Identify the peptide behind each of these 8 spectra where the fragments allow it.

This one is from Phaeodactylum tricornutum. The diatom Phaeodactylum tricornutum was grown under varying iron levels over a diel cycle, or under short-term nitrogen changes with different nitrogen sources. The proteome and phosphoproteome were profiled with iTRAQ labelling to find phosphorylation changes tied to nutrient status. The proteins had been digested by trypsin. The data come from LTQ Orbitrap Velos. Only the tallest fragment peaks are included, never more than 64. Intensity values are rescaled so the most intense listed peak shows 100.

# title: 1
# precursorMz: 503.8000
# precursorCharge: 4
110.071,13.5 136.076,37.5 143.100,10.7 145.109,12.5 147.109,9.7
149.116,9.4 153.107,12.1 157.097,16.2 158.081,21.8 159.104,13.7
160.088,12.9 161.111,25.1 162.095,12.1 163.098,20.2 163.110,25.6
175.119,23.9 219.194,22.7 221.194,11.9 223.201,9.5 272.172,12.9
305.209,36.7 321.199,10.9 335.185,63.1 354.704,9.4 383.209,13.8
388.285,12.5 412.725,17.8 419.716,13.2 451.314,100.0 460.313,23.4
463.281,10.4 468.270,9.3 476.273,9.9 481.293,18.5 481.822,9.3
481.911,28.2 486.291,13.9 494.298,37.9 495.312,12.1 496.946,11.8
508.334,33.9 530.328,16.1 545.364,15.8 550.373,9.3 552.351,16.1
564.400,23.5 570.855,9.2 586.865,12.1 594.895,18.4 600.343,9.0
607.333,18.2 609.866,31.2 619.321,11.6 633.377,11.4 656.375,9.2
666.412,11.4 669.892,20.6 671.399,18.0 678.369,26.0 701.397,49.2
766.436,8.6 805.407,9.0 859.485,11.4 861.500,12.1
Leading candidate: [iTRAQ8plex]-SASGALDK[iTRAQ8plex]YGK[iTRAQ8plex] via the M+3 peak
Conf.: confident
Theoretical neutral mass: 2008.1721 Da
Bonds covered: 8 of 10
Fragment matches:
y1 451.314
imm Y 136.076
tag ion 305.209
y2 508.334
y5++ 609.866
b5 678.369
b8++ 669.892
b4 607.333
y3 671.399
y4++ 552.351
y6++ 666.412
b2 463.281

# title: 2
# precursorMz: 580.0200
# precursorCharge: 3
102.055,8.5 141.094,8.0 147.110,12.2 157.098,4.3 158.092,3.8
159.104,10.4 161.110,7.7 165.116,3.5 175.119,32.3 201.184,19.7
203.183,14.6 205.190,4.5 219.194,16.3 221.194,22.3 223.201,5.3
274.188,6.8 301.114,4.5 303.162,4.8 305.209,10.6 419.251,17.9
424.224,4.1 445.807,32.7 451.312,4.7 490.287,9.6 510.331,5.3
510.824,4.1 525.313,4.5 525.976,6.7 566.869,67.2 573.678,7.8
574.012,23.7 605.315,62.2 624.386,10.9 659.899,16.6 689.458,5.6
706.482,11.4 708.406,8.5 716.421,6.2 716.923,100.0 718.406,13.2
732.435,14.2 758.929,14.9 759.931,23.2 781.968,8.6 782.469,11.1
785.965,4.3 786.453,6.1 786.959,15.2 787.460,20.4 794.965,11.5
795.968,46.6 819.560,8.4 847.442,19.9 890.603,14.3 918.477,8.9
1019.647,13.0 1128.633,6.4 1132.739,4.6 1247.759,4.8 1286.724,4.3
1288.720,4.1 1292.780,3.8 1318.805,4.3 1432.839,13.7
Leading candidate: [iTRAQ8plex]-NADIEALK[iTRAQ8plex]VR via the M+1 peak
Conf.: confident
Theoretical neutral mass: 1736.0406 Da
Bonds covered: 9 of 9
Fragment matches:
y7++ 566.869
b3 605.315
y5++ 445.807
y1 175.119
precursor-NH3+++ 574.012
b5 847.442
b1 419.251
y9++ 659.899
y5 890.603
b8++ 732.435
b4 718.406
y6 1019.647
y3 706.482
b9++ iso1 782.469
y8++ 624.386
tag ion 305.209
b2 490.287
b6 918.477
b9++ 781.968
imm E 102.055
y4 819.560
precursor-H2O+++ 573.678
y2 274.188
y3-NH3 689.458
y6++ 510.331
y8 1247.759
y7 1132.739
y9 1318.805
y1-NH3 158.092

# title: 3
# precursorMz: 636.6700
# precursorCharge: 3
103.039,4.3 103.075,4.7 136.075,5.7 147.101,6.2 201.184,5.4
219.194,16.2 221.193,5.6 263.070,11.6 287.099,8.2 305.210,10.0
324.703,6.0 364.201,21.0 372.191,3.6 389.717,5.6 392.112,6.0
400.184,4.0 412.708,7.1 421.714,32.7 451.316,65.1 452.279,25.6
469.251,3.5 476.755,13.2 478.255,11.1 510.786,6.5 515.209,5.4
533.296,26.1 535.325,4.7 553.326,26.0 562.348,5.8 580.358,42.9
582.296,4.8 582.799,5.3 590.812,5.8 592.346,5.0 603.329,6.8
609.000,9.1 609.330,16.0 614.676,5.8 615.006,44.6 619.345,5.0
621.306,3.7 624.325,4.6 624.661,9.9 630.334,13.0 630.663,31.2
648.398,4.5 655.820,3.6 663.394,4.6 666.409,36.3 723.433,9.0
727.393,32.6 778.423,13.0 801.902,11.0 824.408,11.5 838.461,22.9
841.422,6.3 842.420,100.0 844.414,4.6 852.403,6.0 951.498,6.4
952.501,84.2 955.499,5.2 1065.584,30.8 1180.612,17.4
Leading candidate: [iTRAQ8plex]-FTIGDNIDM[Oxidation]EK[iTRAQ8plex] via the M+1 peak
Conf.: confident
Theoretical neutral mass: 1905.9967 Da
Bonds covered: 10 of 10
Fragment matches:
y4 842.420
b6 952.501
y1 451.316
precursor-CH4SO+++ 615.006
y2 580.358
b3 666.409
y4++ 421.714
y3 727.393
precursor-NH3+++ 630.663
b7 1065.584
b2 553.326
b1 452.279
b5 838.461
y3++ 364.201
b8 1180.612
y4-CH4SO 778.423
precursor-H2O+++ 630.334
DM[Oxidation] internal 263.070
y4-H2O 824.408
y5++ 478.255
tag ion 305.210
b4 723.433
GDN internal 287.099
y4-H2O++ 412.708
DM[Oxidation]E internal 392.112
y2-H2O 562.348
y4-CH4SO++ 389.717
y5 955.499
y3-CH4SO 663.394
b3-H2O 648.398
IGDN internal 400.184
y8++ 621.306
y5-H2O++ 469.251

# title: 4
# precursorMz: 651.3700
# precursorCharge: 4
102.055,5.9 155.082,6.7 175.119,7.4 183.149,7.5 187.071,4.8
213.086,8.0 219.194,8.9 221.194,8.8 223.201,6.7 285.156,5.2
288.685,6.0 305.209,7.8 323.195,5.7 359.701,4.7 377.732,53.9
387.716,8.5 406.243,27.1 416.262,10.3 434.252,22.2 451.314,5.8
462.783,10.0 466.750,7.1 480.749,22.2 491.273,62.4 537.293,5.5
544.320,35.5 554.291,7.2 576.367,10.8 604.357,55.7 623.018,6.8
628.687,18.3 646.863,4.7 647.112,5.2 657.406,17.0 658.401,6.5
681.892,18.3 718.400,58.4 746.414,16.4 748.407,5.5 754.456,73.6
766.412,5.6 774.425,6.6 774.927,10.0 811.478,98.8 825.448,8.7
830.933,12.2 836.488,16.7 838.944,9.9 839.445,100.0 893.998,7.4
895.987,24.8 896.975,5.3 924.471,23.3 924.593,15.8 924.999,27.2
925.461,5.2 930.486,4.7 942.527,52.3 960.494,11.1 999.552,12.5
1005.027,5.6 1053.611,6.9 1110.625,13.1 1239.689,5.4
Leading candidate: [iTRAQ8plex]-EGINPDK[iTRAQ8plex]EGEIGPIQQIR via the M+1 peak
Conf.: confident
Theoretical neutral mass: 2600.4383 Da
Bonds covered: 16 of 17
Fragment matches:
b10++ 839.445
y7 811.478
y6 754.456
b2 491.273
b4 718.400
b3 604.357
y6++ 377.732
y14++ 942.527
y4 544.320
y7++ 406.243
b11++ 895.987
b1 434.252
b7++ 681.892
y14+++ 628.687
y5 657.406
y12++ 836.488
b8++ 746.414
y10 1110.625
y15++ 999.552
b10-NH3++ 830.933
PDK[iTRAQ8plex]EGE internal 960.494
a3 576.367
y3 416.262
y8++ 462.783
b9++ 774.927
PD internal 213.086
y13++ 893.998
y1 175.119
y9 1053.611
GP internal 155.082
PDK[iTRAQ8plex]E internal 774.425
imm E 102.055
b9-NH3++ 766.412
y11 1239.689
GIN internal 285.156
precursor-NH3++++ iso1 647.112
EG internal 187.071
precursor-NH3++++ 646.863
b6 930.486

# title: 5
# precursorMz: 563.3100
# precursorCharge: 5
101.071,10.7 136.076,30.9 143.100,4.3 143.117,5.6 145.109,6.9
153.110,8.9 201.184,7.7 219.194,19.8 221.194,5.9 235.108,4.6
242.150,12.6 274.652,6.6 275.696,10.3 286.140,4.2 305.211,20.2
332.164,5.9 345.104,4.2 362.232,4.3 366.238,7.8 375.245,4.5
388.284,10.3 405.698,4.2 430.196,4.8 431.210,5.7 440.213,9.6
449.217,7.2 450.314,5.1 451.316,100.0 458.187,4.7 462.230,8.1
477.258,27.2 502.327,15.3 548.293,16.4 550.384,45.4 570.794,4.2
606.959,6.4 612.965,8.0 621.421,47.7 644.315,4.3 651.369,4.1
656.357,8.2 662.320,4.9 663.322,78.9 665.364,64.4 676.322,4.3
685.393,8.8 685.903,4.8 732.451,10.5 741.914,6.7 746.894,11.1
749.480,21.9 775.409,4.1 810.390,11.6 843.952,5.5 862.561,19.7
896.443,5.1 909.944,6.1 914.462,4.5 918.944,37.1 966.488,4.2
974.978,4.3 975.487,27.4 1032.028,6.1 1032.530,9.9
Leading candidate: [iTRAQ8plex]-GDADFSK[iTRAQ8plex]YGDDGILQAVK[iTRAQ8plex] via the M+1 peak
Conf.: confident
Theoretical neutral mass: 2810.5219 Da
Bonds covered: 14 of 17
Fragment matches:
y1 451.316
b4 663.322
b7++ 665.364
y3 621.421
y2 550.384
b12++ 918.944
imm Y 136.076
b13++ 975.487
b2 477.258
y4 749.480
tag ion 305.211
y5 862.561
b3 548.293
LQ internal 242.150
b5 810.390
b8++ 746.894
imm Q 101.071
y4-NH3 732.451
y2++ 275.696
b14++ iso1 1032.530
b7-H2O++ 656.357
b12-H2O++ 909.944
b14++ 1032.028
FS internal 235.108
y4++ 375.245
b1 362.232
DGI internal 286.140
GDDG internal 345.104
b13-H2O++ 966.488
b9++ 775.409
y10-H2O++ 651.369

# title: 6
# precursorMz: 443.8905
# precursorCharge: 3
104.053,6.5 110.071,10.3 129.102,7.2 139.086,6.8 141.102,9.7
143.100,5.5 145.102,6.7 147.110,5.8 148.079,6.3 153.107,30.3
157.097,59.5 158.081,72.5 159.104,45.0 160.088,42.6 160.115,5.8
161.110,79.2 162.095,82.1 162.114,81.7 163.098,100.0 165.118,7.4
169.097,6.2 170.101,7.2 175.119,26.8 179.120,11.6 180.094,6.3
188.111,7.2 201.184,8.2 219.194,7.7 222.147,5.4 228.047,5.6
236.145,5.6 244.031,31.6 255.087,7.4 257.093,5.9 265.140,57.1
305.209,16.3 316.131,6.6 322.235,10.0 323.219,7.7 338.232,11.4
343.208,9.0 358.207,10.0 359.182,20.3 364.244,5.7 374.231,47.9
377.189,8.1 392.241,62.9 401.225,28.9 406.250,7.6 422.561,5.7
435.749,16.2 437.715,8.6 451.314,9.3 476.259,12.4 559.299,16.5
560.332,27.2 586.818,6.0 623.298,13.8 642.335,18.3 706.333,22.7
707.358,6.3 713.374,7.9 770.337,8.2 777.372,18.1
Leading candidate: [iTRAQ8plex]-SPAM[Oxidation]M[Dioxidation]VWR
Conf.: doubtful
Runners-up: [iTRAQ8plex]-SPAM[Oxidation]MVW[Dioxidation]R (doubtful); [iTRAQ8plex]-SPAMM[Dioxidation]VW[Oxidation]R (doubtful)
Too few site-determining ions to place the modification firmly.
Fragment matches for the first candidate:
b1 392.241
b3 560.332
y1 175.119
y5-CH4SO 706.333
y6-CH4SO 777.372
y4 623.298
y5 770.337
imm M 104.053
b4 707.358
a1 364.244
precursor-CH4SO+++ 422.561

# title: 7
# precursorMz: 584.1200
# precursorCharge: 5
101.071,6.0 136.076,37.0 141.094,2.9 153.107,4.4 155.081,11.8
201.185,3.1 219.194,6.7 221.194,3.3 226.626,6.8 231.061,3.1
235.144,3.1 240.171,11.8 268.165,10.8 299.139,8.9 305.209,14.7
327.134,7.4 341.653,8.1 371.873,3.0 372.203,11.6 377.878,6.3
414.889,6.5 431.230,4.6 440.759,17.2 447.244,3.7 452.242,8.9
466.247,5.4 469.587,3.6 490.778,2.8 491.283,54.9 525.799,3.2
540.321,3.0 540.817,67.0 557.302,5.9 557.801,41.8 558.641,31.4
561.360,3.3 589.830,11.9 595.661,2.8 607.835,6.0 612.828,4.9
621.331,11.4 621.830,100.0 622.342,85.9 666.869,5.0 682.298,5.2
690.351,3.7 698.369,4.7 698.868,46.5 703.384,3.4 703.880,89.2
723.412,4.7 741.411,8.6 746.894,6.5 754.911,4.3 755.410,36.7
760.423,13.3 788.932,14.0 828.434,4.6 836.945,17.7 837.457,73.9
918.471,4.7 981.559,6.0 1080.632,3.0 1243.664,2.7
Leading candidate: [iTRAQ8plex]-M[Oxidation]DDK[iTRAQ8plex]QPGIYYVTGESK[iTRAQ8plex]R via the M+1 peak
Conf.: confident
Theoretical neutral mass: 2914.5627 Da
Bonds covered: 11 of 16
Fragment matches:
b5++ 621.830
y9++ 703.880
y8++ 622.342
y12++ 837.457
y7++ 540.817
y6++ 491.283
b7++ 698.868
b4++ 557.801
imm Y 136.076
b8++ 755.410
y12+++ 558.641
b9++ 836.945
y5++ 440.759
tag ion 305.209
y11++ 788.932
y10++ 760.423
PG internal 155.081
PGI internal 268.165
YY-CO internal 299.139
b1 452.242
YY internal 327.134
b8-NH3++ 746.894
y6 981.559
imm Q 101.071
b3 682.298
b5-H2O++ 612.828
b10++ 918.471
PGIY internal 431.230
b9-NH3++ 828.434
b7-NH3++ 690.351
y9+++ 469.587
K[iTRAQ8plex]Q internal 561.360
DD internal 231.061
y7 1080.632

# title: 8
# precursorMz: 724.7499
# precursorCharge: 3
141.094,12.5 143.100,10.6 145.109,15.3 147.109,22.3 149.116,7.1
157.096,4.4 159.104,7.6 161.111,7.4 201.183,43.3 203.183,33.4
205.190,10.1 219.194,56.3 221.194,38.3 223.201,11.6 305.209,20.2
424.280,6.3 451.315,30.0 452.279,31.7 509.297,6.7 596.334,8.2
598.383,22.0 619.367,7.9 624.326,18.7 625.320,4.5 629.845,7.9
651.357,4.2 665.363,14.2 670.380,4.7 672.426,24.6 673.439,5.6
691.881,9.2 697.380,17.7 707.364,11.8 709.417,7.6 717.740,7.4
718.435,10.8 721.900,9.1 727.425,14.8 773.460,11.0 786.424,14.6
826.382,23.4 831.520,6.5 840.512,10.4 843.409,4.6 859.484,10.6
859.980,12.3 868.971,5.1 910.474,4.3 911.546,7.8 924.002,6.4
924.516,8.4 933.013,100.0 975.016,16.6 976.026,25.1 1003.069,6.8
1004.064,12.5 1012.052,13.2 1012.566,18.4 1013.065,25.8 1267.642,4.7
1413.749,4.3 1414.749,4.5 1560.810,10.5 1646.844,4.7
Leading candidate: [iTRAQ8plex]-FGDSDK[iTRAQ8plex]ALEFK[iTRAQ8plex] via the M+3 peak
Conf.: confident
Theoretical neutral mass: 2168.2245 Da
Bonds covered: 9 of 10
Fragment matches:
b1 452.279
y1 451.315
y6++ 672.426
b5 826.382
y2 598.383
tag ion 305.209
b3 624.326
y3 727.425
b9++ 786.424
b7++ 665.363
y10++ iso1 859.980
y8++ 773.460
y10++ 859.484
y4 840.512
b8++ 721.900
a3 596.334
DK[iTRAQ8plex]A internal 619.367
b6++ 629.845
y5 911.546
y3-H2O 709.417
precursor-H2O+++ 717.740
b2 509.297
a1 424.280